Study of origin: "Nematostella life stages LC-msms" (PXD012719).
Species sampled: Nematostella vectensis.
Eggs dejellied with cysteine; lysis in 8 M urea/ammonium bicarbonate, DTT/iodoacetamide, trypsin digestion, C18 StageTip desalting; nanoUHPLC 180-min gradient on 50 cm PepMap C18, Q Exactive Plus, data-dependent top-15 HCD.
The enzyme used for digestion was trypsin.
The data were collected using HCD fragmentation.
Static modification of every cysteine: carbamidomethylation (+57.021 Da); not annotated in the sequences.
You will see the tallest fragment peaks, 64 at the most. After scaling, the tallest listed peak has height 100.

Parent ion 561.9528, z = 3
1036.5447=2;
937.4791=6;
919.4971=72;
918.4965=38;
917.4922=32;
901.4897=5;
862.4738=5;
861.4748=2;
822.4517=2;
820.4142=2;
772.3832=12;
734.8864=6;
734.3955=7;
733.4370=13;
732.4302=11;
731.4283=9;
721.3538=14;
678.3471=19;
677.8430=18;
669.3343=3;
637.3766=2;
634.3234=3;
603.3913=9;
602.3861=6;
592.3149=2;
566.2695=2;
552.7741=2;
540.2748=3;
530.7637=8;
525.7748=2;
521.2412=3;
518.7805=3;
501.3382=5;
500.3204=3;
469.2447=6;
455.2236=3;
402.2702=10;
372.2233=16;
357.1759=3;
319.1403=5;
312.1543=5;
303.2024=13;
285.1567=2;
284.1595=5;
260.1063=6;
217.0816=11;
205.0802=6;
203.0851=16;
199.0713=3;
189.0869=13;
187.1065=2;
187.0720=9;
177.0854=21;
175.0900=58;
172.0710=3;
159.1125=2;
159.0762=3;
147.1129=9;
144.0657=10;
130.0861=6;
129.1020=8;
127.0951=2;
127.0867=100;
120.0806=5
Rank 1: DTIGNFVDNAHKPGAK 0.99
Molecular formula: C73H114N22O24
Calculated mass: 1682.8376 Da
Mass error: -0.6 ppm
Matched intensity: 22%
Bond coverage: 10 of 15
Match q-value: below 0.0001
Explained peaks: y1 = 147.1129 | y4 = 372.2233 | y5 = 500.3204 | y6 = 637.3766 | y8 = 822.4517 | y9 = 937.4791 | y9++ = 469.2447 | y10 = 1036.5447 | y10++ = 518.7805 | y11++ = 592.3149 | y13++ = 677.8430 | y14++ = 734.3955 | b2 = 217.0816 | y1-H2O = 129.1020 | y1-NH3 = 130.0861 | y13-NH3++ = 669.3343 | b2-H2O = 199.0713 | b3-H2O = 312.1543 | a2 = 189.0869 | imm. F = 120.0806 | y13++ M+1 = 678.3471